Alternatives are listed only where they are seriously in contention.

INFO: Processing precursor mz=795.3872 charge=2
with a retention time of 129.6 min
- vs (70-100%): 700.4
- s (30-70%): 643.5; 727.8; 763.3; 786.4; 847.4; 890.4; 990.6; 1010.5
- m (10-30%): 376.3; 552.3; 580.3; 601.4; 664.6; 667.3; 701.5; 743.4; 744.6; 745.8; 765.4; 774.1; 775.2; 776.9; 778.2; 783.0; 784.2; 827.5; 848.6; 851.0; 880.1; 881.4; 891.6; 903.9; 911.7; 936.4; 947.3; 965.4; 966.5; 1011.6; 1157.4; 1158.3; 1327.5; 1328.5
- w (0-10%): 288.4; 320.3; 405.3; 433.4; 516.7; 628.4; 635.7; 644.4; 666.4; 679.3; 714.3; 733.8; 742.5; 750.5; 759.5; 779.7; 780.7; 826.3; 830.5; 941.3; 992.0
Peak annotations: 643.5 -> y5 | 700.4 -> y6 | 847.4 -> y7 | 1010.5 -> y8 | 1157.4 -> y9 | 635.7 -> y10++ | 1327.5 -> y11 | 745.8 -> y12++ | 580.3 -> b5 | 743.4 -> b6 | 890.4 -> b7 | 947.3 -> b8 | 405.3 -> a4 | 552.3 -> a5 | 786.4 -> precursor-H2O++ | 644.4 -> y5 iso1 | 701.5 -> y6 iso1 | 848.6 -> y7 iso1 | 891.6 -> b7 iso1 | 1011.6 -> y8 iso1 | 1158.3 -> y9 iso1 | 1328.5 -> y11 iso1
Plausible peptides:
1. VYGLM[+15.9949]YFGPEELR (0.99)
Mods: oxidation on M5 | Formula: C74H108N16O21S | Error: +0.2 ppm | Explained intensity: 48% | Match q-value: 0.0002 | Protein match: Frizzled-1 (Fzd1, O70421) | Position in protein: 300-312 | Precursor neutral mass: 1588.760 Da | Order not shown by the fragments: P9-R13

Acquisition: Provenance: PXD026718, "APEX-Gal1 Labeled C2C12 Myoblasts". The sample is from Mus musculus. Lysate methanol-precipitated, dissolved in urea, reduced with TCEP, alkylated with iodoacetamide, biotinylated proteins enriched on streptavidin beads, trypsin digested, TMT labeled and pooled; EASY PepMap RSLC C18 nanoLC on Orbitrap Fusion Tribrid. Experimental condition: strain: C2C12; material: myoblast cells; treatment: APEX-galectin-1 proximity labeling; extract: streptavidin enrichment of biotinylated proteins. Proteolysis: trypsin. Setup: Orbitrap Fusion, CID. MS2 resolution: low (0.5 m/z tolerance).